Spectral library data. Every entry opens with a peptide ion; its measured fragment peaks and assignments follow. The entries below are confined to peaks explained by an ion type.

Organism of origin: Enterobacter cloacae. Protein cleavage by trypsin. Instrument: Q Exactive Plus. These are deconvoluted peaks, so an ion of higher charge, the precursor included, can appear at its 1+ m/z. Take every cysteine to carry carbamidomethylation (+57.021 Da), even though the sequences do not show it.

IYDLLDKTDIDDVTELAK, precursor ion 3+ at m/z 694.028
147.113 ... 123 y1+
199.181 ... 29 int LL-CO
200.140 ... 31 y2-H2O+
201.124 ... 235 y2-NH3+
213.087 ... 21 int TE-H2O
218.150 ... 202 y2+
227.175 ... 30 int LL
229.119 ... 253 int DL
231.098 ... 59 int TE
244.130 ... 140 int DK
249.160 ... 1000 a2+
251.104 ... 28 int YD-CO
277.155 ... 259 b2+
279.098 ... 137 int YD
331.234 ... 201 y3+
342.203 ... 135 int DLL
344.179 ... 93 int TEL
357.214 ... 50 int LDK
364.187 ... 22 a3+
392.182 ... 615 b3+
415.222 ... 24 int TELA
442.269 ... 23 y4-H2O+
445.194 ... 32 int TDID
457.230 ... 55 int DLLD
458.264 ... 45 int LDKT
460.207 ... 48 int DKTD
460.277 ... 91 y4+
477.271 ... 51 a4+
505.267 ... 85 b4+
561.325 ... 314 y5+
660.395 ... 219 y6+
665.351 ... 22 y12-H2O++
775.422 ... 254 y7+
890.448 ... 552 y8+
1003.534 ... 207 y9+
1059.544 ... 26 b9-H2O+
1077.548 ... 235 b9+
1100.547 ... 23 y10-H2O+
1118.560 ... 380 y10+
1201.595 ... 84 y11-H2O+
1219.608 ... 699 y11+
1329.689 ... 22 y12-H2O+
1330.679 ... 39 y12-NH3+
1347.704 ... 492 y12+
1420.682 ... 36 b12+
1444.718 ... 61 y13-H2O+
1462.730 ... 555 y13+
1557.806 ... 71 y14-H2O+
1575.817 ... 359 y14+
1670.898 ... 43 y15-H2O+
1688.898 ... 360 y15+
1785.914 ... 172 y16-H2O+
1803.925 ... 913 y16+
1948.980 ... 90 y17-H2O+
1966.990 ... 569 y17+
Probability correct: 0.99